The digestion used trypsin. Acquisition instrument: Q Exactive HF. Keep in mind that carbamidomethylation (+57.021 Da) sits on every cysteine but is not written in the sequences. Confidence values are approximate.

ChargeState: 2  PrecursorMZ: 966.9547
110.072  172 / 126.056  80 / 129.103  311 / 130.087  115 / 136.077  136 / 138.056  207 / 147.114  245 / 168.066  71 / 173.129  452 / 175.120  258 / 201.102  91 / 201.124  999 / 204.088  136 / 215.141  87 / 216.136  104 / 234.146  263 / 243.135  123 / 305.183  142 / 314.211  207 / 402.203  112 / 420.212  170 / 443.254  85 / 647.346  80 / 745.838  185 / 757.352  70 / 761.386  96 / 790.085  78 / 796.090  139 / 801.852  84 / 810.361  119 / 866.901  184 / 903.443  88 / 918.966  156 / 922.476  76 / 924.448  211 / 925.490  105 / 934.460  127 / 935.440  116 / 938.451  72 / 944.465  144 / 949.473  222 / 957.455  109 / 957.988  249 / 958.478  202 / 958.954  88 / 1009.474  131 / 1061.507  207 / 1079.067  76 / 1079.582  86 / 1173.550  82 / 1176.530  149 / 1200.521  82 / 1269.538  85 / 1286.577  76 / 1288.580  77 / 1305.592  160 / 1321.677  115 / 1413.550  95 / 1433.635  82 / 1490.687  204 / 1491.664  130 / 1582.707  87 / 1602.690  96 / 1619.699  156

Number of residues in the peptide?
The peptide is 17 residues long.

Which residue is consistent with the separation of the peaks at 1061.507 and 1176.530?
The separation is 115.023, consistent with aspartate (D) at residue mass 115.027.

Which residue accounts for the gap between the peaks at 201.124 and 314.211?
Spacing 113.087 -> leucine or isoleucine (L/I), residue mass 113.084.

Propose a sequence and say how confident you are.
SLLEGQEDHYNNLS(fo)ASK [probable]

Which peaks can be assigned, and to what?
{"110.072": "immonium H", "129.103": "y1-H2O", "130.087": "y1-NH3", "136.077": "immonium Y", "147.114": "y1", "173.129": "a2", "201.124": "b2", "215.141": "internal-LE-CO", "216.136": "y2-H2O", "234.146": "y2", "243.135": "internal-LE", "305.183": "y3", "314.211": "b3", "402.203": "y4-H2O", "420.212": "y4", "443.254": "b4", "647.346": "y6", "745.838": "y13++", "757.352": "b13++", "761.386": "y7", "801.852": "y14-NH3++", "810.361": "y14++", "866.901": "y15++", "924.448": "y8", "1009.474": "b9", "1061.507": "y9", "1176.530": "y10", "1269.538": "b11-NH3", "1286.577": "b11", "1288.580": "y11-NH3", "1305.592": "y11", "1433.635": "y12", "1490.687": "y13", "1602.690": "y14-NH3", "1619.699": "y14"}

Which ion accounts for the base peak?
Ion: b2. m/z: 201.124. Corresponds to the first 2 residues (SL), charge 1+.

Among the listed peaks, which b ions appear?
b2, b3, b4, b9, b11 and b13.

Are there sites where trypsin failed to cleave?
It has none.